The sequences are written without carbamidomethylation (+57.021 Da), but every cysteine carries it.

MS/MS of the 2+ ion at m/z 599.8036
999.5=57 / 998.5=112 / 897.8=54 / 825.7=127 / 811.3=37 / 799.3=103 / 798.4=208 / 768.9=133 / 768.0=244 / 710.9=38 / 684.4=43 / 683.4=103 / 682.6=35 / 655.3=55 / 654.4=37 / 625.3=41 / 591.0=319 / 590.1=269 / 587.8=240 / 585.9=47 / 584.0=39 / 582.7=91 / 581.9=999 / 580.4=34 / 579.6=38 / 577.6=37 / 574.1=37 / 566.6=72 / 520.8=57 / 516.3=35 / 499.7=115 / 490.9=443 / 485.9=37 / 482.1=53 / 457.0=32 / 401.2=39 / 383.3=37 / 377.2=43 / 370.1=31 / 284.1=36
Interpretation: LSTVDPYFEK (prob. 99%)
Elemental formula: C56H83N11O18
Theoretical neutral mass: 1197.5918 Da
Error: +0.7 ppm
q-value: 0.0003
From protein: UDP-arabinopyranose mutase (KP509_02G101600, A0A8T2VCS2)
Protein positions: 312-321
Residues the ladder does not order: L1-S2, T3-V4, P6-K10
Assigned peaks: b3-H2O at 284.1; b4-H2O at 383.3; b4 at 401.2; y8-H2O²⁺ at 490.9; y8²⁺ at 499.7; b5 at 516.3; precursor-H2O²⁺ at 591.0; y5 at 683.4; y5 isotope at 684.4; y6 at 798.4; y6 isotope at 799.3; y8 at 998.5; y8 isotope at 999.5

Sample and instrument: The sample derives from Ceratopteris richardii. Experimental condition: run type: fraction series; material: frond extract; extract: native extract, size exclusion chromatography. Protease: trypsin. Mass spectrometer: Orbitrap Fusion. Fragment m/z values are accurate only to about 0.5.